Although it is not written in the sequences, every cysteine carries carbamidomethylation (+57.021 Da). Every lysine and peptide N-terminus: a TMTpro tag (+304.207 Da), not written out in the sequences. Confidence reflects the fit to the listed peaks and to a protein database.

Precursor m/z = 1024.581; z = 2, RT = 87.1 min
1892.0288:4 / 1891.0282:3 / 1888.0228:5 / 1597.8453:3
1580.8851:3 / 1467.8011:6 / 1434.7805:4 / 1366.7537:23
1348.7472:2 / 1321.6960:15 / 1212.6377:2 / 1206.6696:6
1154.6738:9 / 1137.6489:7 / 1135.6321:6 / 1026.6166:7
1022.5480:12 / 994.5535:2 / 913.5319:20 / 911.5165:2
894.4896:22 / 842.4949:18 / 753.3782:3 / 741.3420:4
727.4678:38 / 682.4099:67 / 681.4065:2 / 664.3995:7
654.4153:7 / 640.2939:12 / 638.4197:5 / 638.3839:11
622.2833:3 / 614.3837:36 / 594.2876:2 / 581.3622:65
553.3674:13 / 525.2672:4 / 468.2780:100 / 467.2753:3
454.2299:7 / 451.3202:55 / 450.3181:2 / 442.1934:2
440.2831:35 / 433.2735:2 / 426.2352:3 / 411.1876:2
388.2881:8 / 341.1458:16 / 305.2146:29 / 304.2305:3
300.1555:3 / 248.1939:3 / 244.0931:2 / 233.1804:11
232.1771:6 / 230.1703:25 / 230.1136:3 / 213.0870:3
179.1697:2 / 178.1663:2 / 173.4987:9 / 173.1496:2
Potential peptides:
#1 YITPDQLADLYK, 0.99
Elemental formula: C83[13C]14H152N16[15N]4O27 | Calculated monoisotopic mass: 2047.1487 Da | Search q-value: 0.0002 | Precursor neutral mass: 2047.147 Da | Order taken from the database: P4-D5
Peak labels: 213.0870 (internal PD) | 244.0931 (internal DQ) | 300.1555 (internal LAD) | 305.2146 (intact tag) | 341.1458 (internal PDQ) | 440.2831 (a1+) | 442.1934 (internal TPDQ) | 451.3202 (y1+) | 454.2299 (internal PDQL) | 468.2780 (b1+) | 525.2672 (internal PDQLA) | 553.3674 (a2+) | 581.3622 (b2+) | 614.3837 (y2+) | 640.2939 (internal PDQLAD) | 654.4153 (a3+) | 664.3995 (b3-H2O+) | 682.4099 (b3+) | 727.4678 (y3+) | 842.4949 (y4+) | 894.4896 (b5+) | 913.5319 (y5+) | 994.5535 (a6+) | 1022.5480 (b6+) | 1026.6166 (y6+) | 1135.6321 (b7+) | 1137.6489 (y7-NH3+) | 1154.6738 (y7+) | 1206.6696 (b8+) | 1321.6960 (b9+) | 1348.7472 (y9-H2O+) | 1366.7537 (y9+) | 1434.7805 (b10+) | 1467.8011 (y10+) | 1580.8851 (y11+) | 1597.8453 (b11+)

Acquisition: Species of origin: Rattus norvegicus. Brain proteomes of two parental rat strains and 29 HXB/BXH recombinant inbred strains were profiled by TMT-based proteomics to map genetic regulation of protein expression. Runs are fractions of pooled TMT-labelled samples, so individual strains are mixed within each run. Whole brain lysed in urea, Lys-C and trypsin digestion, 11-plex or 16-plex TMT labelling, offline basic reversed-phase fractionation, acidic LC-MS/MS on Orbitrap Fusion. Experimental condition: material: whole brain. Proteins were cut into peptides with trypsin. Instrument and fragmentation method: Orbitrap Fusion, HCD.